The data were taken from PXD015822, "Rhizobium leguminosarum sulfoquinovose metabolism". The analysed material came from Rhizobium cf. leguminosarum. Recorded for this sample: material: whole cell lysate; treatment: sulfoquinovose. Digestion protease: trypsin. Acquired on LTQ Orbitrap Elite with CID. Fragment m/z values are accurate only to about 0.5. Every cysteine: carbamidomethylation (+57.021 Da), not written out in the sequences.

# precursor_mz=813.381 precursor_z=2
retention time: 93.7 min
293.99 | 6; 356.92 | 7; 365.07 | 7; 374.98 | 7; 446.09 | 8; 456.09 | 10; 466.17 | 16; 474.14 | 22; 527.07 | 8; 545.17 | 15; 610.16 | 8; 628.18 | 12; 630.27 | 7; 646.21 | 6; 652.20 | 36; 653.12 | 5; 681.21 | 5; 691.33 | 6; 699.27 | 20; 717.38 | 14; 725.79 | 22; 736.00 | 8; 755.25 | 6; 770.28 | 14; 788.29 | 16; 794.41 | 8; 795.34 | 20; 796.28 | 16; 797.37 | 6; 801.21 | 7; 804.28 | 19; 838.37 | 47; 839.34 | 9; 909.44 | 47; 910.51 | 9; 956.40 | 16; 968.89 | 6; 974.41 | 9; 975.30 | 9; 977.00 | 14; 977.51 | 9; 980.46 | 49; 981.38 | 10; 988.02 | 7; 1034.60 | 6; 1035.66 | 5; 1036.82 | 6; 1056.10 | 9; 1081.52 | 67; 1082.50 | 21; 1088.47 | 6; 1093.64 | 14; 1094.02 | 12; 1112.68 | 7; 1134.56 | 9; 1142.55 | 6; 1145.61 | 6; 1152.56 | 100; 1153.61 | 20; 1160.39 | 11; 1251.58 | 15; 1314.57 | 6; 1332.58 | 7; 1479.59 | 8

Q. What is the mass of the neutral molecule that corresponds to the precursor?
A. By the relation M = (m/z − 1.00728) × 2, M is 1624.747 Da.

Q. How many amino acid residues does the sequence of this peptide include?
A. 15 residues in total.

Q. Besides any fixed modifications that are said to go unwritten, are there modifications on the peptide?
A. No, there is none to report.

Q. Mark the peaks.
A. {"y2": 293.99, "b4-H2O": 356.92, "y3": 365.07, "b4": 374.98, "b5-H2O": 456.09, "y4": 466.17, "b5": 474.14, "b6-H2O": 527.07, "b6": 545.17, "b7-H2O": 628.18, "b7": 646.21, "y5": 652.20, "y5 iso1": 653.12, "b8-H2O": 699.27, "b8": 717.38, "b9-H2O": 770.28, "b9": 788.29, "parent-H2O(2+)": 804.28, "y6": 838.37, "y6 iso1": 839.34, "y7": 909.44, "y7 iso1": 910.51, "b10-H2O": 956.40, "b10": 974.41, "y8": 980.46, "y8 iso1": 981.38, "y9": 1081.52, "y9 iso1": 1082.50, "y10-H2O": 1134.56, "b11-H2O": 1142.55, "y10": 1152.56, "y10 iso1": 1153.61, "b11": 1160.39, "y11": 1251.58, "b13-H2O": 1314.57, "b13": 1332.58, "b14": 1479.59}

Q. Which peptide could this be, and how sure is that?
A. SDGDVATAAWWTAFK
Conf.: very strong

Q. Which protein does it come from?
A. Efflux transporter outer membrane subunit (A4U53_35155, A0A179BBN8, Rhizobium leguminosarum), residues 42 to 56 (other genes whose proteins hold it: 5).

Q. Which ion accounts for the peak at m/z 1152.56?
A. Identity of m/z 1152.56: y10 - the last 10 residues (ATAAWWTAFK), charge 1+.